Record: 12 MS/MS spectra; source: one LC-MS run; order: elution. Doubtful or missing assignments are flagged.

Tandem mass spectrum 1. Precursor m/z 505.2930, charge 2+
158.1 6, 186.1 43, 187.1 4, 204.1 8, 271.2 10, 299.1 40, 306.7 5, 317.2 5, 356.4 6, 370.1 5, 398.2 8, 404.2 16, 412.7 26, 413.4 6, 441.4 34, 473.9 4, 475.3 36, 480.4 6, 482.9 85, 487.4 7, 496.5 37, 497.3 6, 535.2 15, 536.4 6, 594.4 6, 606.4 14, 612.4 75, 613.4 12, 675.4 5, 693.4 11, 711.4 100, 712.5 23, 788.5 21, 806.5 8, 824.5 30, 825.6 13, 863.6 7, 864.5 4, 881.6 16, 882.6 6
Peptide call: (+57.02)-AGIVHASIGK
Confidence: high, 85%
Formula: C44H76N14O13
Calculated monoisotopic mass: 1008.5716 Da
From protein: Large ribosomal subunit protein uL1 (rplA, A6QEJ0)
Fragment ions:
mz,ion
158.1,a2
186.1,b2
204.1,y2
271.2,a3
299.1,b3
306.7,y6++
317.2,y3
356.4,y7++
370.1,a4
398.2,b4
404.2,y4
412.7,y8++
441.4,y9++
475.3,y5
496.5,precursor-H2O++
535.2,b5
536.4,b5 iso1
594.4,y6-H2O
606.4,b6
612.4,y6
613.4,y6 iso1
675.4,b7-H2O
693.4,b7
711.4,y7
712.5,y7 iso1
788.5,b8-H2O
806.5,b8 or y8-H2O
824.5,y8
825.6,y8 iso1
881.6,y9
882.6,y9 iso1

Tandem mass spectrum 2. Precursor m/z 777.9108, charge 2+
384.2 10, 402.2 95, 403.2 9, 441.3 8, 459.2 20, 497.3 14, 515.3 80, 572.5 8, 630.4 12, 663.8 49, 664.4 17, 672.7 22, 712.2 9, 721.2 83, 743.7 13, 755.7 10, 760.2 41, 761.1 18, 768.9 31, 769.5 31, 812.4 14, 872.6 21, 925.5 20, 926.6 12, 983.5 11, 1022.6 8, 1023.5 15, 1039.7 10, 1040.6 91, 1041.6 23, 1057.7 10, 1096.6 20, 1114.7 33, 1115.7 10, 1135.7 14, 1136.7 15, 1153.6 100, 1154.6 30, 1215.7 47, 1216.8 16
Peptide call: NPQTGK(+57.02)EIDIPASK
Confidence: moderate, 70%
Fragment ions:
mz,ion
384.2,y4-H2O
402.2,y4
403.2,y4 iso1
441.3,b4
497.3,y5-H2O
515.3,y5
630.4,y6
672.7,y12++
721.2,y13++
768.9,precursor-H2O++
812.4,b7
872.6,y8
925.5,b8
926.6,b8 iso1
1022.6,b9-H2O
1023.5,b9-NH3
1039.7,y9-H2O
1040.6,b9
1041.6,b9 iso1
1057.7,y9
1114.7,y10
1115.7,y10 iso1
1135.7,b10-H2O
1136.7,b10-NH3
1153.6,b10
1154.6,b10 iso1
1215.7,y11
1216.8,y11 iso1

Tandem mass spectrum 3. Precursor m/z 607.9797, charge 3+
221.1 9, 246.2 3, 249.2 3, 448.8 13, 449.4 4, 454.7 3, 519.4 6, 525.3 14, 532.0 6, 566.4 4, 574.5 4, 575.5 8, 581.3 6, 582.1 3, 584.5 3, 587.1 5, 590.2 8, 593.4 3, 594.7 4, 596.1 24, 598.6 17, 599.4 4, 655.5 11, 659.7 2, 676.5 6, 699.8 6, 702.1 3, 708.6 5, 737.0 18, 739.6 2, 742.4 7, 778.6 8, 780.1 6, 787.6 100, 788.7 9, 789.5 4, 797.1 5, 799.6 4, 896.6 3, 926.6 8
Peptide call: TFTGPH(+57.02)GGGGPGSGPVGVVK
Confidence: moderate, 70%
Fragment ions:
mz,ion
221.1,a2
246.2,y2
249.2,b2
448.8,y10++
525.3,y13-H2O++ or y18+++
575.5,b13-H2O++
584.5,b13++
598.6,y6
599.4,y6 iso1
655.5,y7
708.6,y16++
737.0,y17++
739.6,b17++
742.4,y8
778.6,y18-H2O++
787.6,y18++
799.6,y9
896.6,y10
926.6,b10

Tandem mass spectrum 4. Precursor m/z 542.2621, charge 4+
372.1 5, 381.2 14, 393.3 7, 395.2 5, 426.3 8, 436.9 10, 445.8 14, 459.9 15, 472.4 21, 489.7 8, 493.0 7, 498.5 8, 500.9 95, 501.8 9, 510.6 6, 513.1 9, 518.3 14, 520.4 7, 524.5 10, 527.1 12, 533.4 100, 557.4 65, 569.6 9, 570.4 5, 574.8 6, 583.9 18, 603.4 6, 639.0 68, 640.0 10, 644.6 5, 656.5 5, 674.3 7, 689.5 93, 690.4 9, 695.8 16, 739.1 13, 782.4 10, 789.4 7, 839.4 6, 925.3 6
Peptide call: AKDGASC(+57.02)VTYIGPN(+0.98)GAGHYVK
Confidence: high, 90%
Formula: C94H144N26O31S
Calculated monoisotopic mass: 2165.0212 Da
From protein: 6-phosphogluconate dehydrogenase, decarboxylating (gnd, Q931R3)
Fragment ions:
mz,ion
395.2,b8++
426.3,y12+++ or b5-NH3
445.8,b9++
472.4,y9++
500.9,y10++
518.3,b10-H2O++
527.1,b10++
557.4,y11++
583.9,b11++
639.0,y12++
674.3,y6
689.5,y13++
739.1,y14++
782.4,b16++
789.4,b8

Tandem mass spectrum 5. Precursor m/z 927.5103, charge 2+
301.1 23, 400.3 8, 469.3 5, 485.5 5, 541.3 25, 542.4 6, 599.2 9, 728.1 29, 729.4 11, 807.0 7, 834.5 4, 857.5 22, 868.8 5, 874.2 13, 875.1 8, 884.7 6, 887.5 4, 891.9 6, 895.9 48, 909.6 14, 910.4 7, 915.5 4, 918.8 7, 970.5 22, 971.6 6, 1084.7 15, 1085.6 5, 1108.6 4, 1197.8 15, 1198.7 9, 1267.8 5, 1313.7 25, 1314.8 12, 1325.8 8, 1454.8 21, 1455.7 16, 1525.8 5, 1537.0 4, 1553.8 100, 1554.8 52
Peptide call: (+57.02)-RVIDSTGALNLQEVPGK
Confidence: low, 50%
Alternatives: RVID(+57.02)STGALNLQEVPGK - very low, 10%
Fragment ions, assuming the first:
mz,ion
301.1,y3
400.3,y4
541.3,b4
542.4,b4 iso1
599.2,b11++
728.1,b13++
729.4,b6
857.5,b8
884.7,y8
970.5,b9
971.6,b9 iso1
1084.7,b10
1085.6,b10 iso1
1108.6,y11-NH3
1197.8,b11
1198.7,b11 iso1
1313.7,y13
1314.8,y13 iso1
1325.8,b12
1454.8,b13
1455.7,b13 iso1
1525.8,a14
1553.8,b14
1554.8,b14 iso1

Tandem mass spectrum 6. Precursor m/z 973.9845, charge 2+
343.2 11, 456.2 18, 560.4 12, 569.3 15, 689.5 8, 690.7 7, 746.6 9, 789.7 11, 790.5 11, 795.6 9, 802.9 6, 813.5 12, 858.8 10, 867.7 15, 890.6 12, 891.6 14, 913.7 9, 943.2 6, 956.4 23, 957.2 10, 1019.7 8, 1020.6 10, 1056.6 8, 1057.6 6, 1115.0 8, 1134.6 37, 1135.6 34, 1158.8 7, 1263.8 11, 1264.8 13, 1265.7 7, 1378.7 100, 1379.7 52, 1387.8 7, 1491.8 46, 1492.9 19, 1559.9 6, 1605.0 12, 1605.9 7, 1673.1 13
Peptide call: NVEILNEDETTQ(+0.98)TALQK
Confidence: moderate, 70%
Alternatives: NVEILN(+0.98)EDETTQTALQK - very low, 25%
From protein: Large ribosomal subunit protein bL17 (rplQ, A6QJ65)
Fragment ions, assuming the first:
mz,ion
343.2,b3
456.2,b4
560.4,y5
569.3,b5
689.5,y6
746.6,y13++
790.5,y7
795.6,b7-NH3
802.9,y14++
858.8,y15-H2O++
867.7,y15++
891.6,y8
1020.6,y9
1056.6,b9
1057.6,b9 iso1
1135.6,y10
1264.8,y11
1265.7,y11 iso1
1378.7,y12
1379.7,y12 iso1
1387.8,b12
1491.8,y13
1492.9,y13 iso1
1559.9,b14
1605.0,y14
1605.9,y14 iso1
1673.1,b15

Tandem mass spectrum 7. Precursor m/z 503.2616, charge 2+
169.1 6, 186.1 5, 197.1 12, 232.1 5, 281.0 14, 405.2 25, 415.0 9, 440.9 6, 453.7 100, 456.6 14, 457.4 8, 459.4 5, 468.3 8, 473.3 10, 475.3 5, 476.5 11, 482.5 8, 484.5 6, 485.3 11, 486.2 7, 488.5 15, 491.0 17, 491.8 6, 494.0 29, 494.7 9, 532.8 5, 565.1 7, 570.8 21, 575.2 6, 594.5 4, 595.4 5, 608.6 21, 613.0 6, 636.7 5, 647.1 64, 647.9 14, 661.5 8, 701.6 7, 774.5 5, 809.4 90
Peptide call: VPPFAFN(+0.98)GR
Confidence: high, 95%
Formula: C48H68N12O12
Calculated monoisotopic mass: 1004.5080 Da
From protein: Phage repressor (NWMN_1812, A0A0H3K9C9)
Fragment ions:
mz,ion
169.1,a2
197.1,b2
232.1,y2
405.2,y7++
453.7,y8++
774.5,b7
809.4,y7

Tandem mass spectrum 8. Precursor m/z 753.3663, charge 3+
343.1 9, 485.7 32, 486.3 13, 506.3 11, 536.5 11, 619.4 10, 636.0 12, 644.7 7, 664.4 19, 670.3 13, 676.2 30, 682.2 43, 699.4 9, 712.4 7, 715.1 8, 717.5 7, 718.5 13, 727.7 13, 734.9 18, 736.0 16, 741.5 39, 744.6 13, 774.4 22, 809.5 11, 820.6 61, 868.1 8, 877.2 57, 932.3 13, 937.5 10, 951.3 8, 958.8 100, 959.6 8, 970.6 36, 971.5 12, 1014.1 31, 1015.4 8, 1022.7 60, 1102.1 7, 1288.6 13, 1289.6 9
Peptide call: DVQYLN(+0.98)AHGTSTPVGDLNEVK
Confidence: moderate, 75%
Fragment ions:
mz,ion
343.1,b3
485.7,y14+++ or y9++
506.3,b4
536.5,y10++
619.4,b5
636.0,b12-H2O++
644.7,b12++
682.2,y19+++
699.4,y6-H2O
715.1,y20+++
717.5,y6
718.5,y14-H2O++
727.7,y14++
774.4,y7
820.6,y16++
868.1,y17-H2O++
877.2,y17++
958.8,y18++
970.6,y9
971.5,y9 iso1
1022.7,y19++
1288.6,b12
1289.6,b12 iso1

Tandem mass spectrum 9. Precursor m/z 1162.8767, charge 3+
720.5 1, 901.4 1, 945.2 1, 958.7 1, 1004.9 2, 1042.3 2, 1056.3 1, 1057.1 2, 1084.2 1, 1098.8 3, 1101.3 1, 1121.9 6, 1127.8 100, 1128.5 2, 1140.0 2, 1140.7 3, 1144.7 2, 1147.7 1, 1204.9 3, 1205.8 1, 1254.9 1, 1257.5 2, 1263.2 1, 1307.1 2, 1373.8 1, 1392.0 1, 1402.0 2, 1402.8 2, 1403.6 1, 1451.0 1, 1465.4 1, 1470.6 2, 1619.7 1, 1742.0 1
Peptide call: SMQQAHYDDVN(+0.98)LGHFGLSAEYYTHFTSPIR picked at isotope +1
Confidence: low, 55%
Alternatives: SMQQAHYDDVNLGHFGLSAEYYTHFTSPIR picked at isotope +2 - very low, 30%
From protein: Ribonuclease R (rnr, A0A0H3KBL1)
Fragment ions, assuming the first:
mz,ion
1042.3,y18++
1098.8,y19++
1121.9,y9
1127.8,y29-H2O+++
1470.6,y25++

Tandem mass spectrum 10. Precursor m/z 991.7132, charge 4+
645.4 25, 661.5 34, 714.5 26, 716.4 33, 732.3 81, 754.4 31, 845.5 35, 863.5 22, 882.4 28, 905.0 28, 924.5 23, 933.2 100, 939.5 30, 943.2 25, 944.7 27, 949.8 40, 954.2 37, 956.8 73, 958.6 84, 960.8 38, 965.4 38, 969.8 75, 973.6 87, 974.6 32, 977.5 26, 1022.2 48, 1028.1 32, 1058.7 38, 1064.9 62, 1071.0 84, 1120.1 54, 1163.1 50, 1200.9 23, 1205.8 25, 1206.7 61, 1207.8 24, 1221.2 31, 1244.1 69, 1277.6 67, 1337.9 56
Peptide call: EIVTSNHFNHQEFQIISGDQDIKDALTQFENETD picked at isotope +1
Confidence: low, 40%
Alternatives: EIVTSN(+0.98)HFNHQEFQIISGDQDIKDALTQFENETD - very low, 15%; EIVTSNHFN(+0.98)HQEFQIISGDQDIKDALTQFENETD - very low, 10%; EIVTSNHFNHQEFQ(+0.98)IISGDQDIKDALTQFENETD - very low, 5%
Fragment ions, assuming the first:
mz,ion
645.4,b11-H2O++
754.4,y6
882.4,y7
969.8,y17++ or b16++
1028.1,b27+++
1163.1,b20++
1200.9,b31+++
1277.6,b22++ or b33+++

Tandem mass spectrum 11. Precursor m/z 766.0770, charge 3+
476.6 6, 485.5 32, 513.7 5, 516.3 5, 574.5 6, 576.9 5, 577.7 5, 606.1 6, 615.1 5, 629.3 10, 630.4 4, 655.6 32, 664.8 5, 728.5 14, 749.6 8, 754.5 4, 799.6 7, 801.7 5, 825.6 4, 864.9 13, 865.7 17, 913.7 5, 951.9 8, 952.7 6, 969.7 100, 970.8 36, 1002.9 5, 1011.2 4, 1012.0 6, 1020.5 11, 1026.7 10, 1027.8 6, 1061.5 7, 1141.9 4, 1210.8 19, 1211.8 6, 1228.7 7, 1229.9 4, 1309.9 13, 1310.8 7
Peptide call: (+57.02)-SIEEIVANLDSVPANIQTAVR
Confidence: moderate, 65%
Fragment ions:
mz,ion
485.5,y9++
516.3,b4
574.5,y5
606.1,b11-H2O++
615.1,b11++
629.3,b5
630.4,b5 iso1
655.6,b12-H2O++
728.5,b6
749.6,y14++
799.6,b7
801.7,y7
825.6,y16-H2O++
913.7,b8
969.7,y9
970.8,y9 iso1
1011.2,y19-H2O++
1020.5,y19++
1026.7,b9
1027.8,b9 iso1
1210.8,b11-H2O
1211.8,b11-H2O iso1
1228.7,b11
1229.9,b11 iso1
1309.9,b12-H2O

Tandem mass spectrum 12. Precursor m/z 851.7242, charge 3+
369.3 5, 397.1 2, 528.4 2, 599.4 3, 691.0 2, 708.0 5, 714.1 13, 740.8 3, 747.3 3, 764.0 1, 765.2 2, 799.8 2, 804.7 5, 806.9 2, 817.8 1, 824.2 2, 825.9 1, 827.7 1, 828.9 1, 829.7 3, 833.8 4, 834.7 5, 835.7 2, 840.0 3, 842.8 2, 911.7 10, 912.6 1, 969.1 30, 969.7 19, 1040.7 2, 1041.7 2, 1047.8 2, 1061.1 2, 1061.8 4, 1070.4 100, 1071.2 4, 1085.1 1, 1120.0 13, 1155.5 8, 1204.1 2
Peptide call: EDAVW(+15.99)DLTQVFADFAEGDFHPK
Confidence: moderate, 75%
Fragment ions:
mz,ion
397.1,b4-H2O
599.4,b5-H2O
691.0,y12++
714.1,y18+++ or b6-H2O
804.7,y14++
911.7,y16++
969.1,y17++
1061.1,y18-H2O++
1070.4,y18++
1120.0,y19++

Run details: The sample was sourced from Staphylococcus aureus subsp. aureus str. Newman. Digest: trypsin. Dissociation method: CID. The fragment scans are low resolution (about ±0.5 m/z).